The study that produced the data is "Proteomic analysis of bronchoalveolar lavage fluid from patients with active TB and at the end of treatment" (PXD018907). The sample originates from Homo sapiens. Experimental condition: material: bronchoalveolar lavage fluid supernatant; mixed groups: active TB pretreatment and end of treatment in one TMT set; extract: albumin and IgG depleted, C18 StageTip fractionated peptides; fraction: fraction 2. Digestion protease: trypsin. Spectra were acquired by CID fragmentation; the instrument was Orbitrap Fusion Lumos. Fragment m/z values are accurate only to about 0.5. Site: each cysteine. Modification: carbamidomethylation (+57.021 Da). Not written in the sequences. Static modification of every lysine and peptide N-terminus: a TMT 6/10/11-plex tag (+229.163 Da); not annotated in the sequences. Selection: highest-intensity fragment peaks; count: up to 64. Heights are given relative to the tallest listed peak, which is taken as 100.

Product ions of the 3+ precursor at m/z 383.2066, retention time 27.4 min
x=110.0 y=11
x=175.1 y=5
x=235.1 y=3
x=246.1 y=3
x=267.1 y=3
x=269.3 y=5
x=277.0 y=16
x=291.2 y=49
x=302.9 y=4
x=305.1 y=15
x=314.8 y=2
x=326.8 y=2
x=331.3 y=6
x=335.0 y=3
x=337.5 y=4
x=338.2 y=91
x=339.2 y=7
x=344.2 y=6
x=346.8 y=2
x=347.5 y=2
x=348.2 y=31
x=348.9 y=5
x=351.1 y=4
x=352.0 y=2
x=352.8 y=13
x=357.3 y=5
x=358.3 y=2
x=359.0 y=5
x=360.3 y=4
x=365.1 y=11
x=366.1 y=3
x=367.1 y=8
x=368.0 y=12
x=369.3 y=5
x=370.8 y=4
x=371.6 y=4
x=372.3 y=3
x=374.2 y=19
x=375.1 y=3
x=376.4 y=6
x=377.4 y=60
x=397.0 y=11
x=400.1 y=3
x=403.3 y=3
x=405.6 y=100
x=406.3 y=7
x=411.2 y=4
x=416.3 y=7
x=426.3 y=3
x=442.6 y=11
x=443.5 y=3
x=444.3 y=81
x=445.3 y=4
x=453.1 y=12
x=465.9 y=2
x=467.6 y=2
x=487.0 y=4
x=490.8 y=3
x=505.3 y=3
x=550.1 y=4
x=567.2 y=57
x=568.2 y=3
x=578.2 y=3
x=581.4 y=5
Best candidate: TIHNDYR, probability 99%
PTMs: only the fixed ones
Chemical formula: C47[13C]4H79N14[15N]O15
Mass error: -0.4 ppm
Intensity explained: 69%
Source protein: Carbonic anhydrase 6 (CA6, P23280)
Protein positions: 258-264
Protein's organism: Homo sapiens
Order not fixed by the main ion series: none
Marked peaks: 175.1 = y1, 338.2 = y2, 453.1 = y3, 567.2 = y4, 352.8 = y5++, 331.3 = b1, 444.3 = b2, 581.4 = b3, 291.2 = b3++, 348.2 = b4++, 405.6 = b5++, 426.3 = b2-H2O, 416.3 = a2, 377.4 = p-H2O+++, 110.0 = immonium H, 445.3 = b2 isotope, 568.2 = y4 isotope